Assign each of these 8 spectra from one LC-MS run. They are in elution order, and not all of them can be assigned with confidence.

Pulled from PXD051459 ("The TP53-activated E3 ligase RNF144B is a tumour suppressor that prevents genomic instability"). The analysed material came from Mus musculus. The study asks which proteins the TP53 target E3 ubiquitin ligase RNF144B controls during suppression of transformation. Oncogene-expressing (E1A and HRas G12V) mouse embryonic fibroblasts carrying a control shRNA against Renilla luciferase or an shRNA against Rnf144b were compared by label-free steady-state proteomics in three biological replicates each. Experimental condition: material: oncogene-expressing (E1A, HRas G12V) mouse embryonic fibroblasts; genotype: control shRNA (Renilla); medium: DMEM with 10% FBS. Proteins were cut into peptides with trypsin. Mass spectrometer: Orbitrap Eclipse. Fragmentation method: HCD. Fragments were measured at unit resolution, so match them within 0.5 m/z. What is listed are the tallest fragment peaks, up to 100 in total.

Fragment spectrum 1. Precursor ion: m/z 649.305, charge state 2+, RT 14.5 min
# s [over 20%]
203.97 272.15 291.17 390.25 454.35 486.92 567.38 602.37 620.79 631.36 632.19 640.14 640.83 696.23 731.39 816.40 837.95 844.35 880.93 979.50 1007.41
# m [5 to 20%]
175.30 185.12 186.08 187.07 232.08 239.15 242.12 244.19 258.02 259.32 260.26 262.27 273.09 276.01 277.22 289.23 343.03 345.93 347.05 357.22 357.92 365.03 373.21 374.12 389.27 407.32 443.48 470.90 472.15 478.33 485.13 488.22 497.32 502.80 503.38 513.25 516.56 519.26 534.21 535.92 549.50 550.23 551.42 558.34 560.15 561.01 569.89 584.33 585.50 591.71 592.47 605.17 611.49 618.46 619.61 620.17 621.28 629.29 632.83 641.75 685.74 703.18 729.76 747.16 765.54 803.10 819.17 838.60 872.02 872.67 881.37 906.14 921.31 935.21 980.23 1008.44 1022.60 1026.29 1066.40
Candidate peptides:
1. RDNTN(+0.98)EIYSGK - 90%
2. RDN(+0.98)TNEIYSGK - 5%
Measured neutral mass: 1296.595 Da
Labelled peaks (top candidate):
y2-H2O+: 186.08
y2+: 203.97
a2+: 244.19
b2+: 272.15
y3+: 291.17
y4+: 454.35
y5+: 567.38
b5-H2O+: 584.33
b5+: 602.37
y6+: 696.23
b6+: 731.39
b7+: 844.35
b8+: 1007.41
b8+ 13C: 1008.44
y9+: 1026.29

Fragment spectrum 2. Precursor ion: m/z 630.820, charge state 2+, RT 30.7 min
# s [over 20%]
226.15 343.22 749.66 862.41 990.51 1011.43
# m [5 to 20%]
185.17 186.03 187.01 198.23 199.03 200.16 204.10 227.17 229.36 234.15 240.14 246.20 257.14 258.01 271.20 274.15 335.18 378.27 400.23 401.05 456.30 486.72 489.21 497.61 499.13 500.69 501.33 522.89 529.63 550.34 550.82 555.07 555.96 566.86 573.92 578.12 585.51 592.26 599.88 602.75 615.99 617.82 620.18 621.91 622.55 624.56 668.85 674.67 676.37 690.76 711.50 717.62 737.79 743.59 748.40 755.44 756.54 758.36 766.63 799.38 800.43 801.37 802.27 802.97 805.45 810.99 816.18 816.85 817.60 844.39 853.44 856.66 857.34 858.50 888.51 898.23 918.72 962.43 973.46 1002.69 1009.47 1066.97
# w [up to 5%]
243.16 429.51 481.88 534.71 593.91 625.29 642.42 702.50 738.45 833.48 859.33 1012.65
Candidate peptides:
1. AAQQGGYEIPAR - 99%
Measured neutral mass: 1259.625 Da
Labelled peaks:
a3+: 243.16
y2+: 246.20
b3+: 271.20
y3+: 343.22
y4+ or b5+: 456.30
y10-H2O++: 550.82
y5+: 585.51
p-H2O++: 621.91
b7+: 676.37
y6+: 748.40
y7+: 805.45
y8+: 862.41
y9-NH3+: 973.46
y9+: 990.51

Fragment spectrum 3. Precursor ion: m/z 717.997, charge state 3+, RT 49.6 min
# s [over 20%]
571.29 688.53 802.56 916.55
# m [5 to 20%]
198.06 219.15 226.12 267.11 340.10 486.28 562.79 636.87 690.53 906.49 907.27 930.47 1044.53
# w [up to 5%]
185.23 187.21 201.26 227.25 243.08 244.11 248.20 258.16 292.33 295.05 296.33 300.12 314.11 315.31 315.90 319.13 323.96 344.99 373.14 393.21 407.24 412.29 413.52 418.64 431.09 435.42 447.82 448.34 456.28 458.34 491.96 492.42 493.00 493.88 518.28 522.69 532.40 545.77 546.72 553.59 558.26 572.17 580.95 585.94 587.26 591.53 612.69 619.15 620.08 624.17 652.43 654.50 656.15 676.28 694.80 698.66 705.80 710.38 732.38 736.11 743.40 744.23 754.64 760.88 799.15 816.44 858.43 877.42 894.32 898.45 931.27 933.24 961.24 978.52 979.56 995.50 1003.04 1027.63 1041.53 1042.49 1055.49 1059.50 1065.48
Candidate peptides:
1. RSEIPC(+57.02)YWENQPVGC(+57.02)QK at M+1 - 99%
Measured neutral mass: 2150.969 Da (M+1 peak)
Labelled peaks:
b2-H2O+: 226.12
b3+: 373.14
b4+: 486.28
y6+: 688.53
b11++: 732.38
b6+: 743.40
y7+: 816.44
b7+: 906.49
y8+: 930.47
y8+ 13C: 931.27
y9+: 1059.50

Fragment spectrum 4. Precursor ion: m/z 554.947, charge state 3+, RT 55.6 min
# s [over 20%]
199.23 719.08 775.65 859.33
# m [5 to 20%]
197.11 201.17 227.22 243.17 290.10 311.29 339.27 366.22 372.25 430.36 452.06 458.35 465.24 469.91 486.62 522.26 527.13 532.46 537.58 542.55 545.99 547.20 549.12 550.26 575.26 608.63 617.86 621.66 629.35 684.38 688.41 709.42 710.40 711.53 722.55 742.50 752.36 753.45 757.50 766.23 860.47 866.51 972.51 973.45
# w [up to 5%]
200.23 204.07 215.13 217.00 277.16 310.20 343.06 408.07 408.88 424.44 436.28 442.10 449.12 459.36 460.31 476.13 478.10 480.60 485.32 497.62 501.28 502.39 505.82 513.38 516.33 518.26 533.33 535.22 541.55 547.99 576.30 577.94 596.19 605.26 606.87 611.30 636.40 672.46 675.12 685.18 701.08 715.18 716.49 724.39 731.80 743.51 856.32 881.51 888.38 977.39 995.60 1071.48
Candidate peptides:
1. LLSDYVLHNSNTMR - 99%
Measured neutral mass: 1661.819 Da
Labelled peaks:
a2+: 199.23
b2+: 227.22
y7++: 430.36
p-H2O+++: 549.12
y10++: 617.86
y12++: 719.08
y6+: 722.55
y13++: 775.65
y7+: 859.33
y7+ 13C: 860.47
y8+: 972.51
y8+ 13C: 973.45
y9+: 1071.48

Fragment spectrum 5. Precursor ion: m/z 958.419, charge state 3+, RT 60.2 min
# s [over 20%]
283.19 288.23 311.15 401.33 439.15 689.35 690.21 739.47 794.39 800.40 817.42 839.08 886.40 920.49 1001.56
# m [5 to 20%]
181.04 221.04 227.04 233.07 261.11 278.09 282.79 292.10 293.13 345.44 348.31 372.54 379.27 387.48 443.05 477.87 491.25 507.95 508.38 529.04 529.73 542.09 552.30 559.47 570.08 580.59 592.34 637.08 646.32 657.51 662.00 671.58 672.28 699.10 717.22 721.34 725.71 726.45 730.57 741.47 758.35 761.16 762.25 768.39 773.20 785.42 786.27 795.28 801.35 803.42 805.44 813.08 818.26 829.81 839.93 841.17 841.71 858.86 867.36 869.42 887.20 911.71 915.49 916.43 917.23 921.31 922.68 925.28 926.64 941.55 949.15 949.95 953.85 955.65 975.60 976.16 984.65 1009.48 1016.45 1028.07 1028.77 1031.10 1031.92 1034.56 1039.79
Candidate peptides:
1. GGYETFYSQYPEC(+57.02)C(+57.02)VDVKPTSQEK at M+1 - 98%
Measured neutral mass: 2872.235 Da (M+1 peak)
Labelled peaks:
b3+: 278.09
y4+: 491.25
b5+: 508.38
y5+: 592.34
y6-NH3+: 672.28
y6+: 689.35
y6+ 13C: 690.21
b7-H2O+ or y7-NH3+: 800.40
y7+: 817.42
y14++: 839.08
y15++: 920.49
y16++: 984.65
b9-NH3+: 1016.45
y17++: 1028.07

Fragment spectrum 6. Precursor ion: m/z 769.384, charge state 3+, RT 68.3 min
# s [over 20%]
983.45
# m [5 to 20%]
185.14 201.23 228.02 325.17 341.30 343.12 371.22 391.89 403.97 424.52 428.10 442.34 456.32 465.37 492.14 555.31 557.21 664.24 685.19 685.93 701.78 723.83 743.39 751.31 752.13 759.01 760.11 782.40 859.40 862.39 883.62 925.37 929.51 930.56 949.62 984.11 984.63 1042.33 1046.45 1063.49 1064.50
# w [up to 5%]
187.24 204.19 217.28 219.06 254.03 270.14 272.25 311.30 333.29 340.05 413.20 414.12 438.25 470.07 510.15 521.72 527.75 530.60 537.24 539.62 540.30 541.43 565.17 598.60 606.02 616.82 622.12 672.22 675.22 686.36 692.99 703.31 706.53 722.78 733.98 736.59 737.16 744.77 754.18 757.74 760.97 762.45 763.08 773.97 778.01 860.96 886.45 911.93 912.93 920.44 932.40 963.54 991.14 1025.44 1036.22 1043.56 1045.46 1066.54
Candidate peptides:
1. RPAASSDPFLSLNSTEDLAEGK at M+1 - 99%
Measured neutral mass: 2305.130 Da (M+1 peak)
Labelled peaks:
y2+: 204.19
b3+: 325.17
y3+: 333.29
b7++: 343.12
b8++: 391.89
b9-H2O++: 456.32
b7+: 685.19
b8+: 782.40
y8+: 862.39
b9+: 929.51
y10+: 1063.49

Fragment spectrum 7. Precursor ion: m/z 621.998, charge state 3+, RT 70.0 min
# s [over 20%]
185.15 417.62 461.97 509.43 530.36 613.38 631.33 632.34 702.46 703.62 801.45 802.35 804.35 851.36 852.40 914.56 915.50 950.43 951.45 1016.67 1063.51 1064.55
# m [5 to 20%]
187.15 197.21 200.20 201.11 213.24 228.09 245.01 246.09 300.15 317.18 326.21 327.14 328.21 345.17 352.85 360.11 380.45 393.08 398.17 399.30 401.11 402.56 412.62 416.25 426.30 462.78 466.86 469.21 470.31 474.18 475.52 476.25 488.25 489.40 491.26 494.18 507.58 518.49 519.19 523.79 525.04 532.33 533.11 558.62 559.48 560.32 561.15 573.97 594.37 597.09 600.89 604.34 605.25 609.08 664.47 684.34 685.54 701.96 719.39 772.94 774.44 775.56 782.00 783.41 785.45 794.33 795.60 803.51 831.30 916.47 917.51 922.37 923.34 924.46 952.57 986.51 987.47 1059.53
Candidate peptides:
1. GFRN(+0.98)GNFGVLVATNVAAR - 95%
Measured neutral mass: 1862.972 Da
Labelled peaks:
y2-H2O+: 228.09
y2+: 246.09
y3-NH3+: 300.15
y3+: 317.18
y8++: 401.11
y4+: 416.25
b8++: 426.30
b4+: 476.25
y10++: 507.58
y5+: 530.36
b10++: 532.33
y6+: 631.33
y6+ 13C: 632.34
y7-H2O+: 684.34
y7+: 702.46
b15++: 774.44
y8-H2O+: 783.41
b7+: 794.33
y8+: 801.45
b8+: 851.36
y9+: 914.56
b9+: 950.43
b10+: 1063.51

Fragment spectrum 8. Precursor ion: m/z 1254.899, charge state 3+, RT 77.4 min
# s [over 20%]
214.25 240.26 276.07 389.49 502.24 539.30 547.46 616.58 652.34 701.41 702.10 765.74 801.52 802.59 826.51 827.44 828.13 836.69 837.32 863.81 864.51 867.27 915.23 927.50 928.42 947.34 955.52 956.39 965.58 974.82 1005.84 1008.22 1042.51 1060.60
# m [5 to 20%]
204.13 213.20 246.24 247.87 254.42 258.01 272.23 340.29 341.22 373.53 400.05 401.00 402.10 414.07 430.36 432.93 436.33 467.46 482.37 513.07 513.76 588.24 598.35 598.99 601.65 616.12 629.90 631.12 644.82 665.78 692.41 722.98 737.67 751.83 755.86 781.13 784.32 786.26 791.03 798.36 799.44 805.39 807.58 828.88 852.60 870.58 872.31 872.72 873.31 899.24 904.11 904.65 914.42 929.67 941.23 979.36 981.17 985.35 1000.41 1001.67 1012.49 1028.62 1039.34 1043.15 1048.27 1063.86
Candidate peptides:
1. RPQFSPIESC(+57.02)QAEAAAASN(+0.98)GTGDEEDDGPAAELLEK at M+1 - 80%
2. RPQFSPIESC(+57.02)QAEAAAASNGTGDEEDDGPAAELLEK at M+2 - 10%
Measured neutral mass: 3761.675 Da (M+1 peak)
Labelled peaks (top candidate):
y2+: 276.07
y4+: 502.24
b12++: 701.41
b13++ or y14++: 765.74
b14++: 801.52
b7+: 826.51
y8+: 870.58
y9+: 927.50
b8+: 955.52
b8+ 13C: 956.39
y19++: 974.82
y10+ or b9+: 1042.51